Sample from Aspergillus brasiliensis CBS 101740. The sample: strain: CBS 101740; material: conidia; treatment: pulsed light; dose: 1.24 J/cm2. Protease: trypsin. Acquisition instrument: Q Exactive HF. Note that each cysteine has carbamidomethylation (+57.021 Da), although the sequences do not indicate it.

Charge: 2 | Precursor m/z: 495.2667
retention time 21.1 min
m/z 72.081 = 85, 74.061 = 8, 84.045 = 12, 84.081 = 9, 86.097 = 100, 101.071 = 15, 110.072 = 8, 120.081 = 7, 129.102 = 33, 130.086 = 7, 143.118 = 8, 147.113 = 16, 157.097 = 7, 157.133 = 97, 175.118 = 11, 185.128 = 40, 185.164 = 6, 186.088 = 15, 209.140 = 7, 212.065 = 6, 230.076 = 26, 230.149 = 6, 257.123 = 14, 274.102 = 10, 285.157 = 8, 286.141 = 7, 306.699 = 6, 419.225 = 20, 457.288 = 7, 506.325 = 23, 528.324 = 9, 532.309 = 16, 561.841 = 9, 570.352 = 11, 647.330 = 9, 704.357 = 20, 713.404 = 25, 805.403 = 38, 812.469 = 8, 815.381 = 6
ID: ALTGDLGGSAK - 99%
PTMs: none
Chemical formula: C41H72N12O16
Precursor mass error: -0.1 ppm
Intensity explained: 56%
From protein: Isocitrate dehydrogenase [NAD] subunit 2, mitochondrial (ASPBRDRAFT_511333, A0A1L9UPW0)
Residues: 363-373
Organism: Aspergillus brasiliensis
What each peak is: imm T (74.061); imm K-17 (84.081); imm L/I (86.097); y1-18 (129.102); y1-17 (130.086); y1 (147.113); a2 (157.133); b2 (185.128); int. TGD (274.102); int. GDL (286.141); y5 (419.225); y6 (532.309); y7 (647.330); y8 (704.357); y9 (805.403)